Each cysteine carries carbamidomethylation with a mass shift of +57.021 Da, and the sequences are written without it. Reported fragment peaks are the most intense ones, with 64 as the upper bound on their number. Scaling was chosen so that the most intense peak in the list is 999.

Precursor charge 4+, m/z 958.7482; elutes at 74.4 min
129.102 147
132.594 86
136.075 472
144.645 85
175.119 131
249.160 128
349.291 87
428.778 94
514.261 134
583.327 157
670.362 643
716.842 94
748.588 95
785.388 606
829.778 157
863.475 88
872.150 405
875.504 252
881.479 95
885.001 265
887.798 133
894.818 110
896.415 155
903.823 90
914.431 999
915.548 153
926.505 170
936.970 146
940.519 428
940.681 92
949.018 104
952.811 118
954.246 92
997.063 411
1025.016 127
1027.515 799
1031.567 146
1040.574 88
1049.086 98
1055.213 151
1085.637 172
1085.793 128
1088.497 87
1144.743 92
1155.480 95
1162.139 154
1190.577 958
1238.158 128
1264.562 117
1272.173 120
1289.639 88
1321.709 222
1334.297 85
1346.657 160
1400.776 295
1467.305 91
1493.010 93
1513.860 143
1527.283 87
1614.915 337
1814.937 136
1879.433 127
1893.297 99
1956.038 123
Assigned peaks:
136.075	Y immonium
175.119	y1
514.261	y9^2
583.327	y5
670.362	y6
785.388	y7
875.504	b9
881.479	b25^3
896.415	y8-H2O
914.431	y8
940.519	b18^2
954.246	precursor-H2O^4
997.063	b19^2
1027.515	y9
1031.567	b20-H2O^2
1040.574	b20^2
1085.637	b11
1162.139	b22^2
1190.577	y10
1272.173	b24^2
1289.639	y11
1321.709	b25^2
1346.657	y12
1400.776	b14
1513.860	b15
1527.283	y27-NH3^2
1614.915	b16
Top hit: [Gln->pyro-Glu]-QGGLGPIRIPLLSDLTHQISKDYGVYLEDSGHTLR (confidence 90%)
PTMs: cyclisation to pyroglutamate on the N-terminus; Molecular formula: C171H271N47O53; Calculated monoisotopic mass: 3830.9955 Da; Precursor error: -8.3 ppm; Share of listed intensity explained: 64%; Order taken from the database: Q1-I9, P10-L11, L12-D14, H17-Q18, K21-D22, G31-L34

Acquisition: The analysed material came from Homo sapiens. Experimental condition: clinical group: histologically normal; time: fetal; material: testis; extract: basic reversed-phase peptide fractionation; method: basic reversed-phase fractionation, LTQ Orbitrap Elite; fraction: 02. The proteins were cleaved with trypsin. Peptide fragmentation: HCD.